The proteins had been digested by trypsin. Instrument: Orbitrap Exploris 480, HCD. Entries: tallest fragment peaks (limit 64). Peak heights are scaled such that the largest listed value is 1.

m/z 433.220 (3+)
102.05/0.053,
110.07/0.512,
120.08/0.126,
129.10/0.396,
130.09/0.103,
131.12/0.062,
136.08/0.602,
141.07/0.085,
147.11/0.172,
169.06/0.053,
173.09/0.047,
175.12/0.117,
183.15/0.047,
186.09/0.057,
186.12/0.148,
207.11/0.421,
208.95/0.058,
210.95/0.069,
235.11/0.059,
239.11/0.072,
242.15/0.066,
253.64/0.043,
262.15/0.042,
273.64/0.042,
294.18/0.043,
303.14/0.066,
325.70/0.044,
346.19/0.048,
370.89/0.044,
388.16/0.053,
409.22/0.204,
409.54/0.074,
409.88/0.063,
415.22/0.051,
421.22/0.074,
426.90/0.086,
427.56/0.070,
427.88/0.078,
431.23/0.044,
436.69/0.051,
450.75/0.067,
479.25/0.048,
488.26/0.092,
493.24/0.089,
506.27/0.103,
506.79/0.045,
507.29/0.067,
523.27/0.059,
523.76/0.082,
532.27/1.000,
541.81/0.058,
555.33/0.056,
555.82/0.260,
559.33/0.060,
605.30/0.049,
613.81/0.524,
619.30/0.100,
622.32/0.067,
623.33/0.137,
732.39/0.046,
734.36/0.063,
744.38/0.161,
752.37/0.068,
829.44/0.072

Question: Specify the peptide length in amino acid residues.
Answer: The peptide has 10 residues.

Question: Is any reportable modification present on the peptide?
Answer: The answer is no.

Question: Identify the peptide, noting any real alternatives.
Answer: AYYRPTHFSR
Assignment confidence: high, 99%
Could also be: none

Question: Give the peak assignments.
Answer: Imm-H = 110.07, Imm-F = 120.08, Imm-Y = 136.08, y1 = 175.12, a2 = 207.11, b2 = 235.11, internal-TH = 239.11, y2 = 262.15, y4^2 = 273.64, y3 = 409.22, y9^3 = 409.54, y7^2 = 450.75, y8-H2O^2 = 523.27, y8-NH3^2 = 523.76, y8^2 = 532.27, y9-NH3^2 = 605.30, y9^2 = 613.81, b6-H2O = 734.36, y6 = 744.38, b6 = 752.37